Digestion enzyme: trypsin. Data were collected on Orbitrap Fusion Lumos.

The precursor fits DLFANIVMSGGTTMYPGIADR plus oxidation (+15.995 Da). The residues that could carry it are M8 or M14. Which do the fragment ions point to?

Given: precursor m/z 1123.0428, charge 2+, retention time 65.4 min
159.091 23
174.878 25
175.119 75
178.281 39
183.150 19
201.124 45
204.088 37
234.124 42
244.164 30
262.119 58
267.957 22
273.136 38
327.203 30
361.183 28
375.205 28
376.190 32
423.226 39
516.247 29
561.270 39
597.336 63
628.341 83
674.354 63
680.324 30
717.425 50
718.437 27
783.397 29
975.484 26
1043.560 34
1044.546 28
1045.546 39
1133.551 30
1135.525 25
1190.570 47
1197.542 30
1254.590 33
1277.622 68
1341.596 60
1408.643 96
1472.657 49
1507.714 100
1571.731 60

Fits M14, not M8: y11 at 1197.542, y12 at 1254.590 and y13 at 1341.596. Modification site M14, peptide DLFANIVMSGGTTM[+15.9949]YPGIADR.

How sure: 99%
Assignments: y1 at 175.119; y3 at 361.183; y6 at 628.341; y11 at 1197.542; y12 at 1254.590; y13 at 1341.596; y14 at 1472.657; y15 at 1571.731; b3 at 376.190; b5 at 561.270; b6 at 674.354; y13-CH4SO at 1277.622; a2 at 201.124; internal-NIV at 327.203